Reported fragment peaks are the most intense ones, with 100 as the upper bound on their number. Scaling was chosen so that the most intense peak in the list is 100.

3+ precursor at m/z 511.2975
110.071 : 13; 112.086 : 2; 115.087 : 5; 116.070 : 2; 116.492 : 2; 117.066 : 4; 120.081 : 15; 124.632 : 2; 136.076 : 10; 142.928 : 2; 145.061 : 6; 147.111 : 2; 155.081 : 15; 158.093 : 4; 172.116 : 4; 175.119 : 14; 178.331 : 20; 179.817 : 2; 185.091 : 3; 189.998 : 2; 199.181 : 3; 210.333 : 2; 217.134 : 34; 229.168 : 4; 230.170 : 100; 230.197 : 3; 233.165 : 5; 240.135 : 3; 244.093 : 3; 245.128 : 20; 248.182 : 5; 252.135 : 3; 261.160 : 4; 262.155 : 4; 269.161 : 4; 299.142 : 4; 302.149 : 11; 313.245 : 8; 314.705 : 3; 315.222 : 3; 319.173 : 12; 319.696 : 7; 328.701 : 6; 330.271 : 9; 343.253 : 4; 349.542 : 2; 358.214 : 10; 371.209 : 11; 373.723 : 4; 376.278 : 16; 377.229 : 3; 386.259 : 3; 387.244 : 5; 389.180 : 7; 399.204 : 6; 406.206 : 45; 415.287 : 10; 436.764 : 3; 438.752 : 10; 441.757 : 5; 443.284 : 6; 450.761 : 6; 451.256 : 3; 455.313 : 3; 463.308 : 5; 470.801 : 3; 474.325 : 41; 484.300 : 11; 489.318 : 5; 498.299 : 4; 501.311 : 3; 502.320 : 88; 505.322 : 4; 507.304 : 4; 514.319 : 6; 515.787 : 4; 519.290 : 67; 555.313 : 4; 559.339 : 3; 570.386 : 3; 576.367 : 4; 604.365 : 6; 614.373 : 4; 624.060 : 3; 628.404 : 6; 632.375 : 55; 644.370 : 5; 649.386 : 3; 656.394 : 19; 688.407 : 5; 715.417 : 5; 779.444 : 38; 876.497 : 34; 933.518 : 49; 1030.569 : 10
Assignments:
112.09 imm(R-17)
117.07 a2
120.08 imm(F)
145.06 b2
155.08 int PG
158.09 y1-17
175.12 y1
230.17 intact tag
233.17 int FL-28
245.13 y2-17
252.14 int PGP
261.16 int FL
302.15 y3-17
319.17 y3
319.70 b5-18^2+
328.70 b5^2+
358.21 int PFL
377.23 b6^2+
389.18 y4-17
399.20 int PGPF
406.21 y4
415.29 int GK[TMT6plex]
438.75 y8^2+
441.76 b7-18^2+
450.76 b7^2+
474.33 a3
498.30 b8-18^2+
502.32 b3
507.30 b8^2+
515.79 y10^2+
519.29 y5
628.40 a5
632.38 y6
656.39 b5
779.44 y7
876.50 y8
933.52 y9
1030.57 y10
Peptide call: SGK[TMT6plex]PGPFLLSGSR
Confidence: very strong
Modifications: a TMT 6/10/11-plex tag on K3; Formula: C66[13C]4H115N18[15N]O19; Mass error: -0.9 ppm; Matched intensity: 71%; Protein's organism: Homo sapiens; Precursor neutral mass: 1530.871 Da

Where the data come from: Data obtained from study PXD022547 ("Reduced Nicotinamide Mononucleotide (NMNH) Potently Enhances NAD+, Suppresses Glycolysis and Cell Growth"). Species: Homo sapiens. Sample conditions: material: cultured cells. Digestion protease: trypsin. Fragmentation was carried out by HCD, with Orbitrap Fusion Lumos as the instrument.